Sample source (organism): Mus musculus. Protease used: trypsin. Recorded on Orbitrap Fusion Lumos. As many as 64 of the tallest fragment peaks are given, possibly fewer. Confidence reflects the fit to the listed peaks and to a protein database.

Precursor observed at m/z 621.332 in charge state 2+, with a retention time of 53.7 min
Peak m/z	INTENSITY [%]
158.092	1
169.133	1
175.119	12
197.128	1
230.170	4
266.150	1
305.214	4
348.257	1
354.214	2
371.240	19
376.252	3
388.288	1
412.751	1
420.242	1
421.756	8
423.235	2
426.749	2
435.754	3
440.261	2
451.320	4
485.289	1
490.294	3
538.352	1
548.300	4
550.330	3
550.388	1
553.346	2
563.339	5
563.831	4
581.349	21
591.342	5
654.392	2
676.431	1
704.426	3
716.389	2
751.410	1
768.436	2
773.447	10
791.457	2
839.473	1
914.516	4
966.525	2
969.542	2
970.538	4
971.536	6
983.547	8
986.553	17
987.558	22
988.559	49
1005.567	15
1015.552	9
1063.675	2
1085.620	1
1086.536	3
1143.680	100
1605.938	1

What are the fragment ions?
- y1-NH3, 158.092
- y1, 175.119
- tag ion, 305.214
- a1, 348.257
- y3-NH3, 354.214
- y3, 371.240
- b1, 376.252
- y4-H3PO4, 440.261
- b2, 490.294
- y5-H3PO4, 553.346
- b3, 591.342
- y6-H3PO4, 654.392
- a4, 676.431
- b4, 704.426
- y7-H3PO4, 768.436
- b5-H3PO4, 773.447

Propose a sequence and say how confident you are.
(+304.21)-ANTLS(+79.97)PVR, 99%

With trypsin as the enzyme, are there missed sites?
No site was missed.

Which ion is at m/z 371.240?
m/z 371.240 is y3: the last 3 residues (PVR), charge 1+.

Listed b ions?
b1, b2, b3 and b4.

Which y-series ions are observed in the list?
y1 and y3.